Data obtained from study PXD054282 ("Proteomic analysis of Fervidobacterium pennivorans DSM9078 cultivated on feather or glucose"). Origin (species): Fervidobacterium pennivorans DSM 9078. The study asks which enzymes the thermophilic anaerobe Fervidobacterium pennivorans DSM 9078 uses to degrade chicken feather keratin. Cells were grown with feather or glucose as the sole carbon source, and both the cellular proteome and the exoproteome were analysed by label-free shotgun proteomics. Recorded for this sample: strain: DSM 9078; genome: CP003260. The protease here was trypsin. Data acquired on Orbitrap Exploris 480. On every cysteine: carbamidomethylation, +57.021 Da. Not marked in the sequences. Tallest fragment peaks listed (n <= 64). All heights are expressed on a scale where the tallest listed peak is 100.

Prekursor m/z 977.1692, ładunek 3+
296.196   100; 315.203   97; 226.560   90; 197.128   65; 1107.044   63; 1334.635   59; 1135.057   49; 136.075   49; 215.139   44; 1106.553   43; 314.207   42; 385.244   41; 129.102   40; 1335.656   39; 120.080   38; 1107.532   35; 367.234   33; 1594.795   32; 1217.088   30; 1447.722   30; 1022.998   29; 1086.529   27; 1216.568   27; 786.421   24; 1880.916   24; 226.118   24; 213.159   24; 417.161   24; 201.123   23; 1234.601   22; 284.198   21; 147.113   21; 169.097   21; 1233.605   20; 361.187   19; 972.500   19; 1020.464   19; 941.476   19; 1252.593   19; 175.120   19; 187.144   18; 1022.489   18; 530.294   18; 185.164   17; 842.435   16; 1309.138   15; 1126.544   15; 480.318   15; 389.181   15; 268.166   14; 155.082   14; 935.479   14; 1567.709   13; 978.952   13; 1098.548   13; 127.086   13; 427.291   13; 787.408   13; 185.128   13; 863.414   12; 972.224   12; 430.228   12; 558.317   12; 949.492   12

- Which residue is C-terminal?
  Residue: lysine (K).

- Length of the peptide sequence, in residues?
  A total of 26 residues.

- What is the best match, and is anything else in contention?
  ITVLAYGPAYGTQFITFNWNNKDPAK
Chance of being right: 0.99

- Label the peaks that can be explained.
  F immonium 120.080, internal-GP-CO 127.086, y1-H2O 129.102, Y immonium 136.075, y1 147.113, internal-GP 155.082, internal-PA 169.097, internal-LA 185.128, internal-VL-CO 185.164, a2 187.144, b2-H2O 197.128, y2-NH3 201.123, internal-VL 213.159, b2 215.139, internal-GPA 226.118, internal-VLA 284.198, b3-H2O 296.196, b3 314.207, y3 315.203, internal-TVLA 385.244, internal-AYGP 389.181, b4 427.291, y4 430.228, b5-H2O 480.318, y5 558.317, y7 786.421, y8 972.500, y17^2+ 1022.489, y17^2+ M+1 1022.998, y9 1086.529, y19^2+ 1106.553, y19^2+ M+1 1107.044, y20-NH3^2+ 1126.544, y20^2+ 1135.057, y21^2+ 1216.568, y10 1233.605, y10 M+1 1234.601, y11 1334.635, y12 1447.722, y13 1594.795, y16 1880.916

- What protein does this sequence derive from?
  ABC-type dipeptide transport system, periplasmic component (Ferpe_1837, H9UEE5), residues 292 to 317.

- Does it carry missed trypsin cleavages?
  The number of missed sites is 1: after K22.